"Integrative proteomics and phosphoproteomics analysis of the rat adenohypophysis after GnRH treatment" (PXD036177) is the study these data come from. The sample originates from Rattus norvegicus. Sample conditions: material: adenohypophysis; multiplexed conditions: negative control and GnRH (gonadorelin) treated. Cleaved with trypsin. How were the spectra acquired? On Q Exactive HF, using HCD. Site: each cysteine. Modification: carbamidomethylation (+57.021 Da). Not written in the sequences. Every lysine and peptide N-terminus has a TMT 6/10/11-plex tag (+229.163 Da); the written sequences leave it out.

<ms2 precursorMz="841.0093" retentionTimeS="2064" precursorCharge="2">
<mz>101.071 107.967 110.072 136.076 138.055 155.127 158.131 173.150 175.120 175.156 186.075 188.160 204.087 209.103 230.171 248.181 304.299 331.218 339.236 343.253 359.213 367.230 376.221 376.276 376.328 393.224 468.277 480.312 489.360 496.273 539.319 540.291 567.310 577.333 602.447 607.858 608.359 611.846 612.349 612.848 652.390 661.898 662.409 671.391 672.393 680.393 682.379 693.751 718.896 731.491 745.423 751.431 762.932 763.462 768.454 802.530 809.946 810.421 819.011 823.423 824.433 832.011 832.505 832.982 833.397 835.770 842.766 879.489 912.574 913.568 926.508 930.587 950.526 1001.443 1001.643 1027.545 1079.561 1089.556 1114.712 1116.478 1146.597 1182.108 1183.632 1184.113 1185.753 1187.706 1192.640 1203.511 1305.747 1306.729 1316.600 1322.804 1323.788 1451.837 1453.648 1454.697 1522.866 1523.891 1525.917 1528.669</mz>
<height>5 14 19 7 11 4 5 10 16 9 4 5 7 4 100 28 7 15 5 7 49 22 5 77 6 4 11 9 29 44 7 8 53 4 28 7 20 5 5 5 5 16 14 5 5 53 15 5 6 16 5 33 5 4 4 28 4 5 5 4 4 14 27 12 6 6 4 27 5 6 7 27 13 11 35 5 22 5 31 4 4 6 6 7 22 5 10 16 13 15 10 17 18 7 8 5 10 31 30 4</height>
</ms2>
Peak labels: y(1)+ +K (376.276) | y(2)+ +L (489.360) | y(3)+ +L (602.447) | y(4)+ +E (731.491) | y(5)+ +A (802.530) | y(6)+ +Q (930.587) | y(8)+ +LA (1114.712) | y(9)+ +A (1185.753) | y(10)+ +H (1322.804) | y(10)++ (661.898) | b(1)+ +E (359.213) | b(2)+ +H (496.273) | b(3)+ +A (567.310) | b(4)+ +L (680.393) | b(5)+ +A (751.431) | b(5)++ (376.221) | b(6)+ +Q (879.489) | b(7)+ +A (950.526) | b(8)+ +E (1079.561) | b(8)++ (540.291) | b(9)+ +L (1192.640) | b(10)+ +L (1305.747) | y(6)-H2O+ (912.574) | y(6)-NH3+ (913.568) | a(1)+ (331.218) | a(2)+ (468.277) | a(3)+ (539.319) | prec-H2O++ (832.011) | prec-NH3++ (832.505) | internal HA (209.103) | internal HALA (393.224) | immonium Q (101.071) | immonium H (110.072) | cleaved tag (230.171)
Likeliest peptide: EHALAQAELLK
Match confidence: very high
Not ruled out: none close
PTMs: only the fixed ones
Error: +3.8 ppm
Intensity explained: 59%
Cleavages seen: 10 of 10
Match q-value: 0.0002
Precursor neutral mass: 1680.004 Da
Order not fixed by the main ion series: none
Further peaks fit a co-eluting peptide: HLSDMLTYGCTR (2+), giving y(1)+ (175.120) | b(2)+ (480.312) | b(4)+ (682.379) | b(7)+ (1027.545) | y(9)+ (1116.478) | y(10)+ (1203.511) | y(11)+ (1316.600)